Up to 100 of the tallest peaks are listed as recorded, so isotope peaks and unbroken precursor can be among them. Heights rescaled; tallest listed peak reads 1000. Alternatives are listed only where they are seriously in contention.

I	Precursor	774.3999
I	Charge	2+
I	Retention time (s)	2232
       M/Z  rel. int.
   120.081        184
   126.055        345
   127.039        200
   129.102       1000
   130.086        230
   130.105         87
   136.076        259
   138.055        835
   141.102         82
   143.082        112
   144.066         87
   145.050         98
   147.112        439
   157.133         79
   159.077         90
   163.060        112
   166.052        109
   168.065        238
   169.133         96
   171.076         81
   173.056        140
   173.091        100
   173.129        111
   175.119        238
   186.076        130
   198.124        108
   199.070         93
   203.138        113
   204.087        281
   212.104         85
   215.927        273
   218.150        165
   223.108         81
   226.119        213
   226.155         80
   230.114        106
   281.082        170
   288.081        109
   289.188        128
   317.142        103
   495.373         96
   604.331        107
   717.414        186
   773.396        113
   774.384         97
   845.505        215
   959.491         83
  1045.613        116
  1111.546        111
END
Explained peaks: y1-H2O 129.102, y1-NH3 130.086, y1-H2O 13C 130.105, y1 147.112, b2 173.056, internal GAT-H2O 212.104, y2 218.150, internal GAT 230.114, b3 288.081, y3 289.188, y6 604.331, y7 717.414, y8 845.505, y10 1045.613
Top hit: GDDSGATVKLSVEAAK
Conf.: confident, 99%
Mods: none
Elemental formula: C64H110N18O26
Precursor error: +0.9 ppm
Share of listed intensity explained: 36%
Bond coverage: 9 of 15
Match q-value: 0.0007
Protein match: Dihydrolipoyl dehydrogenase (NFIA_034470, A1CYQ9)
Neutral mass: 1546.785 Da
Order taken from the database: G1-D2, S4-A6, T7-V8, S11-E13

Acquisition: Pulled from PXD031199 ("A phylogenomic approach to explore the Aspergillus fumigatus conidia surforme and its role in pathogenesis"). The sample: material: conidial surface peptides (trypsin shaving); medium: potato dextrose agar. Digestion enzyme: trypsin. Instrument: Q Exactive HF.